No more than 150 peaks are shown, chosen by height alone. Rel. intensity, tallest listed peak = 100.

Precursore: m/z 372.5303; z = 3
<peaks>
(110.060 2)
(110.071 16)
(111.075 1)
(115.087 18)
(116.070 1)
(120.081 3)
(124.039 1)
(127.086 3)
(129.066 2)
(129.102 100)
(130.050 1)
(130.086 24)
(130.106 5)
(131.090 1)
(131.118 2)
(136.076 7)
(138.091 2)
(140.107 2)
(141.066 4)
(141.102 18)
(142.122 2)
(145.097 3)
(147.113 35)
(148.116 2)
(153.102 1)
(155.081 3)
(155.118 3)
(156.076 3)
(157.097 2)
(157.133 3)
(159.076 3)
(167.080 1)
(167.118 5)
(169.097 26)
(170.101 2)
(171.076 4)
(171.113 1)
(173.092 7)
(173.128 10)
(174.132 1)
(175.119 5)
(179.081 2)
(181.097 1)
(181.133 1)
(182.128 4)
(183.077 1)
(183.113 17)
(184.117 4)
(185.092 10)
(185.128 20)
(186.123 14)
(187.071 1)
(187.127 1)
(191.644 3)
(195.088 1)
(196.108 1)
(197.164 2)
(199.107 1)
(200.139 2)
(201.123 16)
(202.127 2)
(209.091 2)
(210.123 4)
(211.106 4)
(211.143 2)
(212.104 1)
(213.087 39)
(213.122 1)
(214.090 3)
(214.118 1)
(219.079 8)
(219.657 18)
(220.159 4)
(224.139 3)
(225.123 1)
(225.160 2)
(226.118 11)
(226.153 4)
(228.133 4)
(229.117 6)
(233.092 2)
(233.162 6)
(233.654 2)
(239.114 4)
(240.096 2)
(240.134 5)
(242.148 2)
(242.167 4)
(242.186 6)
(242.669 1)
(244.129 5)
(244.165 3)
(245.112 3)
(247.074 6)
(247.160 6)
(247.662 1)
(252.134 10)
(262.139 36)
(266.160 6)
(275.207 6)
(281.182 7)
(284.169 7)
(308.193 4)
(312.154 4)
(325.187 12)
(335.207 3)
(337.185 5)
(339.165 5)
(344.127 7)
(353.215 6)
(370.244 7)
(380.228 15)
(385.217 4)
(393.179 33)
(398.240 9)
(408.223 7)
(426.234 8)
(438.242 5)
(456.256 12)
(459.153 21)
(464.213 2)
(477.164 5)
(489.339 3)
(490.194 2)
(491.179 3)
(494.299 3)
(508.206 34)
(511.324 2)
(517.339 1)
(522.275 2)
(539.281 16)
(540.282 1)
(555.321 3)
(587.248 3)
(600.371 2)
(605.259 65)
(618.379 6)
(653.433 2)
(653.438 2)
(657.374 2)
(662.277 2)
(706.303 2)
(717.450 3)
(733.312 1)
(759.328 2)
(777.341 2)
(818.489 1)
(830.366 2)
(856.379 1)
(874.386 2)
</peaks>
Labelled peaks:
147.113	y1
262.139	y2
393.179	y3
508.206	y4
605.259	y5
706.303	y6
777.341	y7
242.186	b2
511.324	b5
129.102	y1-H2O
130.086	y1-NH3
244.129	y2-H2O
245.112	y2-NH3
490.194	y4-H2O
491.179	y4-NH3
587.248	y5-H2O
759.328	y7-H2O
856.379	y8-H2O
225.160	b2-NH3
494.299	b5-NH3
247.160	b5-H2O++
344.127	PDM internal
398.240	KPAT internal
459.153	PDMD internal
130.106	y1-H2O isotope
131.090	y1-NH3 isotope
148.116	y1 isotope
247.662	b5-H2O++ isotope
Putative peptide: LKPATPDMDK (confidence 99%)
Mods: none | Error: -0.2 ppm | Share of listed intensity explained: 40% | Bond coverage: 8 of 9 | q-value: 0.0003 | Protein match: Calcyclin-binding protein (LOC118271747, A0A2H1X061) | Residues: 182-191 | Organism: Spodoptera frugiperda | Neutral mass: 1114.569 Da | Stretches of unproven order: L1-K2

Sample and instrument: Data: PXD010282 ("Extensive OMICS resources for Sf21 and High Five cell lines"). Organisms in this study: Spodoptera frugiperda and Trichoplusia ni. The enzyme used for digestion was trypsin. Processing: isotope clusters collapsed and converted to charge 1; other peaks left as measured.